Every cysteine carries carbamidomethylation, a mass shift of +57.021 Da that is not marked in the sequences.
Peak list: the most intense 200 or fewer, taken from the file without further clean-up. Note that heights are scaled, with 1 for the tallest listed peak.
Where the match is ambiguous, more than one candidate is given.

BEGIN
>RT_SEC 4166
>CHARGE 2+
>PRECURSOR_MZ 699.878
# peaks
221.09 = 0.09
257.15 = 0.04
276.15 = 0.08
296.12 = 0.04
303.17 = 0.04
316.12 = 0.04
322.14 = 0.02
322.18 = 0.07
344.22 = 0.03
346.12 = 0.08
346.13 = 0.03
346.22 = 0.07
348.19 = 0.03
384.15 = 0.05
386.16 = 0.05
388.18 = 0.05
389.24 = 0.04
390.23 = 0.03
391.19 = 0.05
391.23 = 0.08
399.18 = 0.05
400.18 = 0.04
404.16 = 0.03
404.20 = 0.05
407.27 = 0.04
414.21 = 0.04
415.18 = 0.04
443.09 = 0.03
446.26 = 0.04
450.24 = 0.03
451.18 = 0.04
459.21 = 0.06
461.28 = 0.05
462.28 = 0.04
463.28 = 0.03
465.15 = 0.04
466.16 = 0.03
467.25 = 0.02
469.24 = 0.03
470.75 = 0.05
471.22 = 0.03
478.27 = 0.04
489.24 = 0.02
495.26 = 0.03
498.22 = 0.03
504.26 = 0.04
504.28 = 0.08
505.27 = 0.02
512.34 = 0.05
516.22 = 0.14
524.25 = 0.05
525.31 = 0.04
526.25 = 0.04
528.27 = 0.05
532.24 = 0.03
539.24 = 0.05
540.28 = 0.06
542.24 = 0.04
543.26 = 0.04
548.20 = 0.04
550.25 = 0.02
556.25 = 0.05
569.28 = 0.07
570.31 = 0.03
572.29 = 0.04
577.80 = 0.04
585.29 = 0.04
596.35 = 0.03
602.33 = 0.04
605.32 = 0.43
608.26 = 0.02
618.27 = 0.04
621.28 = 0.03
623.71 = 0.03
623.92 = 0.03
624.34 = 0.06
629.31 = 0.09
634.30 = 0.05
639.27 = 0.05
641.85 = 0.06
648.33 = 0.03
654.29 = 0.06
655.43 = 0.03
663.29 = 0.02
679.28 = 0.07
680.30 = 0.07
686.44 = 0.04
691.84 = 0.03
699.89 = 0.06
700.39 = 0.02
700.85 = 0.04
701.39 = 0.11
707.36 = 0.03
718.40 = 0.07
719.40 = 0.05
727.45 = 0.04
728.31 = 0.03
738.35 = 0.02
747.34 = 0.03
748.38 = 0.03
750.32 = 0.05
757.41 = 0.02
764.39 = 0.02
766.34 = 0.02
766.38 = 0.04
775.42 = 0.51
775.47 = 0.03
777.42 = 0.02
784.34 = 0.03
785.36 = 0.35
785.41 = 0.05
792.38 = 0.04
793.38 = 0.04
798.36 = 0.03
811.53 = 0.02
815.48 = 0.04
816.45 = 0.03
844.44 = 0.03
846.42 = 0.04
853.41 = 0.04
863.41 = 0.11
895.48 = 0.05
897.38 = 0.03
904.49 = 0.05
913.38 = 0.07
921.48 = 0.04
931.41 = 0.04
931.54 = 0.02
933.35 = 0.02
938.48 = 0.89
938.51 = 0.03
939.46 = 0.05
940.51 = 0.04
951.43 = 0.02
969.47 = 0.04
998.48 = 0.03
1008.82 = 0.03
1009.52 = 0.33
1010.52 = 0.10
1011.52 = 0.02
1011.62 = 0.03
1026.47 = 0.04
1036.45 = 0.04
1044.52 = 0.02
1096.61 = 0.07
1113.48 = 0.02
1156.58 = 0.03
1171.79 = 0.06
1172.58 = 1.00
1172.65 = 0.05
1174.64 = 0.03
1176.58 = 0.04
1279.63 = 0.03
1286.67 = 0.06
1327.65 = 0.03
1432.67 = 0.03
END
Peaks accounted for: 221.09 [internal YG], 348.19 [internal IYA], 389.24 [y3], 390.23 [b3], 461.28 [b4], 504.26 [y4], 505.27 [y4 isotope], 577.80 [y10-H2O^2], 605.32 [y5], 624.34 [b5], 718.40 [y6], 719.40 [y6 isotope], 757.41 [y7-H2O], 775.42 [y7], 938.48 [y8], 1009.52 [y9], 1010.52 [y9 isotope], 1011.52 [y9 2nd isotope], 1172.58 [y10]
ID: LIYAYGLTDEIK (99%)
Modifications: none

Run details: Proteolysis was carried out with trypsin. Source instrument: timsTOF Pro.